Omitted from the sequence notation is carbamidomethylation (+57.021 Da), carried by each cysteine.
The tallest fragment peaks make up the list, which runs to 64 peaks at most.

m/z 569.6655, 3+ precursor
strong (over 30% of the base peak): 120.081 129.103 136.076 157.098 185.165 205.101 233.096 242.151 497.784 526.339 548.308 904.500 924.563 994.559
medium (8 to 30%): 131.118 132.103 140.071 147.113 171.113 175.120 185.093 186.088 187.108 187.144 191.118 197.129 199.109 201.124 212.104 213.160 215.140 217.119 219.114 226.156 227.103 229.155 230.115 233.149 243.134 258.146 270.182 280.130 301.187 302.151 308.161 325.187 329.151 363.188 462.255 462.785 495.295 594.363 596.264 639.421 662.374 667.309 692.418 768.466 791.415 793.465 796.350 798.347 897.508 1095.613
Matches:
- QTLLGVTPEELPKGPK (confident, 99%)
Modified residues: none | Elemental formula: C77H131N19O24 | Error: +7.7 ppm | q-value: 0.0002 | From protein: Rho GDP-dissociation inhibitor 3 (NEMVEDRAFT_v1g170702, A7SHH6) | Protein positions: 48-63 | Neutral mass: 1705.975 Da | Stretches of unproven order: Q1-T2, L3-V6, P12-K13, G14-P15
Ion assignments: 129.103 (y1-H2O+), 147.113 (y1+), 212.104 (b2-H2O+), 226.156 (y2-H2O+), 230.115 (b2+), 258.146 (int. GVT), 270.182 (int. LGV), 301.187 (y3+), 325.187 (b3-H2O+), 495.295 (b5-H2O+), 497.784 (y9++), 526.339 (y5+), 548.308 (y10++), 594.363 (b6-H2O+), 639.421 (y6+), 768.466 (y7+), 897.508 (y8+), 994.559 (y9+), 1095.613 (y10+)
Likely interfering peptide: TMLESIVSEK, 2+, precursor 568.80. Ions: 233.096 (b2+), 363.188 (y3+), 462.255 (y4+), 662.374 (y6+), 791.415 (y7+), 904.500 (y8+)

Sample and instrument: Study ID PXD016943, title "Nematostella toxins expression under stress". Source organism: Nematostella vectensis. Digestion enzyme: trypsin. Acquired on Q Exactive with HCD.